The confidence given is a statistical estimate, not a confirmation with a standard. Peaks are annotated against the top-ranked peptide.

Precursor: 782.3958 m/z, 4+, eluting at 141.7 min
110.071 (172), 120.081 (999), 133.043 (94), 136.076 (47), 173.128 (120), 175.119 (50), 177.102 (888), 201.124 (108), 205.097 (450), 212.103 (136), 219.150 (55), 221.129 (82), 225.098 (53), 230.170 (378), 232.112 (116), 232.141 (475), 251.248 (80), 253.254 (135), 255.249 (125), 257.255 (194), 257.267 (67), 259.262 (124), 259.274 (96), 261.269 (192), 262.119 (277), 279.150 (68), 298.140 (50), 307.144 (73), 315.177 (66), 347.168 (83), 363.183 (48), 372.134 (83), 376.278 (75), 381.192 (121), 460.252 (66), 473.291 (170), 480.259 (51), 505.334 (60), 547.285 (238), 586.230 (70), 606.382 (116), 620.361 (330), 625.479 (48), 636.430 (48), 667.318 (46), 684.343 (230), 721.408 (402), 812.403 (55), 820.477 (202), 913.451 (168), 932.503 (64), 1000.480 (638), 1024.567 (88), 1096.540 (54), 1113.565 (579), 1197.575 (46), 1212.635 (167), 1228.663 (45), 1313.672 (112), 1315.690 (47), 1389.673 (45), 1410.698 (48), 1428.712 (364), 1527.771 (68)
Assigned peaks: 175.119: y(1) +R, 232.141: y(2) +G, 347.168: y(3) +D, 460.252: y(4) +I, 547.285: y(5) +S, 684.343: y(6) +H, 812.403: y(7) +Q, 913.451: y(8) +T, 1000.480: y(9) +S, 1113.565: y(10) +L, 1212.635: y(11) +V, 1313.672: y(12) +T, 1428.712: y(13) +D, 1527.771: y(14) +V, 205.097: b(2) +GF, 262.119: b(3) +G, 1228.663: b(9), 667.318: y(6)-NH3, 1096.540: y(10)-NH3, 1410.698: y(13)-H2O, 177.102: a(2), 173.128: int(VT-CO), 201.124: int(VT), 212.103: int(PN), 225.098: int(HS), 372.134: int(PNC[+57.0215]), 473.291: int(K[+229.1629]D), 505.334: int(FK[+229.1629]), 586.230: int(PNC[+57.0215]VD), 606.382: int(TFK[+229.1629]), 620.361: int(FK[+229.1629]D), 721.408: int(TFK[+229.1629]D), 110.071: imm. H, 120.081: imm. F, 133.043: imm. C(cam), 230.170: intact tag
Peptide call: GFGFVTFK[+229.1629]DPNC[+57.0215]VDTVLSTQHSIDGR
How sure: 0.99
Modified residues: a TMT 6/10/11-plex tag on K8 and carbamidomethylation on C12; Elemental formula: C135[13C]4H213N36[15N]O43S; Calculated mass: 3125.5443 Da; Intensity explained: 77%; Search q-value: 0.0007; From protein: RNA-binding protein Musashi (MGAL_10B043474, A0A8B6D2S3); Residues: 60-85; Taxon: Mytilus galloprovincialis; Order not fixed by the main ion series: G1-F2, F4-D9, P10-C12

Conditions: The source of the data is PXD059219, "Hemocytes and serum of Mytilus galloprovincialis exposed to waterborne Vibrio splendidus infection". The sample was taken from Mytilus galloprovincialis. Protease: trypsin. Which instrument? LTQ Orbitrap Elite.